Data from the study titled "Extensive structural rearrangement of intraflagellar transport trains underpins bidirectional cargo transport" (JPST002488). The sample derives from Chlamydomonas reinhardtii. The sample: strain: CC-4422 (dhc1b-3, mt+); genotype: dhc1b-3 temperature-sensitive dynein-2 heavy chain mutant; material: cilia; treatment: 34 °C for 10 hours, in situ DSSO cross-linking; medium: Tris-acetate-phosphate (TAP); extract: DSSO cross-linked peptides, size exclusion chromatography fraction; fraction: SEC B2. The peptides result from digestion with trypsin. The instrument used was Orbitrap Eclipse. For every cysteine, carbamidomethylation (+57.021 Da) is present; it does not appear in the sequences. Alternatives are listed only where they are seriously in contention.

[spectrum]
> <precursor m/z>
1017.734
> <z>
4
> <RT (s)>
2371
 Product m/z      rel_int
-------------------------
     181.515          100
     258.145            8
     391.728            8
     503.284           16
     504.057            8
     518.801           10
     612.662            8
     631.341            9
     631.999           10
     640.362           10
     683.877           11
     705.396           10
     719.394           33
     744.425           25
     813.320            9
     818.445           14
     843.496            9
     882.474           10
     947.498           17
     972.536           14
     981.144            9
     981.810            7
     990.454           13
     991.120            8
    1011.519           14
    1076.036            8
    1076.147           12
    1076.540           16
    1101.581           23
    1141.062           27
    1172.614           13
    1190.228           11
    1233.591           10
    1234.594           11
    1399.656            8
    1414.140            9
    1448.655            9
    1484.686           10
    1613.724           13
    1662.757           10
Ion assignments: 503.284 y4, 631.341 y5, 744.425 y6, 843.496 y7, 972.536 y8, 1101.581 y9, 1172.614 y10, 391.728 b7++, 640.362 b12++, 683.877 b13++, 719.394 b14++, 818.445 b16++, 882.474 b17++, 1011.519 b19++, 1076.036 b20++, 1233.591 b23++, 1448.655 b27++, 1662.757 b31++, 258.145 y2-H2O, 1076.540 b20++ 13C
Putative IDs:
1. RAIPGMRPGVLMSAPTQEEEEGEDEDAAEEVLQQVEK	very likely, 90%
Modified residues: none
Formula: C169H275N47O65S2
Calculated monoisotopic mass: 4066.9100 Da
Explained intensity: 47%
Bonds covered: 16 of 36
Neutral mass: 4066.907 Da
Residues whose order the peaks leave open: R1-R7, P8-M12, P15-T16, E21-E23, D24-A27, Q34-K37